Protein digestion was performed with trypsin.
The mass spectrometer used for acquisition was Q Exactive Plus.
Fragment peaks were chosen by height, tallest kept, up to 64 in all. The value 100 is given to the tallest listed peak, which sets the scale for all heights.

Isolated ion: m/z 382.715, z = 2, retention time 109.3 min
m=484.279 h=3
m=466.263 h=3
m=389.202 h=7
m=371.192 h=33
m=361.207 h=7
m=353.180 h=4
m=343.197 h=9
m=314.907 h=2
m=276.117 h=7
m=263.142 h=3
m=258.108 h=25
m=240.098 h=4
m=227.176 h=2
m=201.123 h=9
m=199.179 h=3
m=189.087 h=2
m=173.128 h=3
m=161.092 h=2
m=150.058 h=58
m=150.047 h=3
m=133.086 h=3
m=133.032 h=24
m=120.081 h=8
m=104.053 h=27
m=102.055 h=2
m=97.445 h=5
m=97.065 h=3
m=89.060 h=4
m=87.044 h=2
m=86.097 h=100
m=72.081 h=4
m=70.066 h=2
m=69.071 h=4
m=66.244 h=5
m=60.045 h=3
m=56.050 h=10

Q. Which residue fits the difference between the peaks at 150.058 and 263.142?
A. The spacing comes out at 113.084. That corresponds to leucine or isoleucine (L/I), residue mass 113.084.

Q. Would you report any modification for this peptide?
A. No.

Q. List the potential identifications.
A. STSIIIM - probable

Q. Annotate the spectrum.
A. 150.058 -> y1, 263.142 -> y2, 189.087 -> b2, 276.117 -> b3, 389.202 -> b4, 258.108 -> b3-H2O, 371.192 -> b4-H2O, 484.279 -> b5-H2O, 60.045 -> a1, 161.092 -> a2, 361.207 -> a4, 173.128 -> internal-SI-CO, 199.179 -> internal-II-CO, 201.123 -> internal-SI, 227.176 -> internal-II, 86.097 -> L/I immonium, 104.053 -> M immonium

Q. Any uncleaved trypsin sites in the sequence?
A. Missed cleavages: none.

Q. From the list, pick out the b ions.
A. b2, b3 and b4.